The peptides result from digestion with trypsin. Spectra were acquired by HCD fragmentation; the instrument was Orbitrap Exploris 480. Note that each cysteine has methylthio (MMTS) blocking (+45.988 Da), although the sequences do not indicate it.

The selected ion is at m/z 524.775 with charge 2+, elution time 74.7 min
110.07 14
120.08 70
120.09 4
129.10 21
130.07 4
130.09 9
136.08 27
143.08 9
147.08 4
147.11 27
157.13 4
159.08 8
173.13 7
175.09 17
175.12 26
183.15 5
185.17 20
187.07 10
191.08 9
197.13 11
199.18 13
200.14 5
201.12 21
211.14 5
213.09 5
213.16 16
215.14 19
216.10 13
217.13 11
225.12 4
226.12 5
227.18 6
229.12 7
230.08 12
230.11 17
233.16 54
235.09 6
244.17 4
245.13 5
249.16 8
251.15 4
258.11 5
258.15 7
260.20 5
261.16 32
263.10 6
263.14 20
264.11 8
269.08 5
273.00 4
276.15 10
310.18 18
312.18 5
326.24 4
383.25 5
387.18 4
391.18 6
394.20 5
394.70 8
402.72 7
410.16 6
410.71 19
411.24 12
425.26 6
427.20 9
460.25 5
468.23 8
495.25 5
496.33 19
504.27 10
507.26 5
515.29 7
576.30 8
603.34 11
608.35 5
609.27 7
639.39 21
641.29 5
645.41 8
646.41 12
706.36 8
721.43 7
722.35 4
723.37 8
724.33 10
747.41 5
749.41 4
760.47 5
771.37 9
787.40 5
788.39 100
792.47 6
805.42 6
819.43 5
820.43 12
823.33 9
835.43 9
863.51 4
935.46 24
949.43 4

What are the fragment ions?
| m/z | ion |
|---|---|
| 175.12 | y1 |
| 312.18 | y2 |
| 425.26 | y3 |
| 639.39 | y5 |
| 788.39 | y6 |
| 394.70 | y6^2+ |
| 935.46 | y7 |
| 468.23 | y7^2+ |
| 261.16 | b2 |
| 410.16 | b3 |
| 771.37 | y6-NH3 |
| 233.16 | a2 |
| 110.07 | H immonium |
| 120.08 | F immonium |

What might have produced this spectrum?
LFCLTLHR (95%)

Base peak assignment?
The peak at m/z 788.39 belongs to y6, i.e. the last 6 residues (CLTLHR), charge 1+.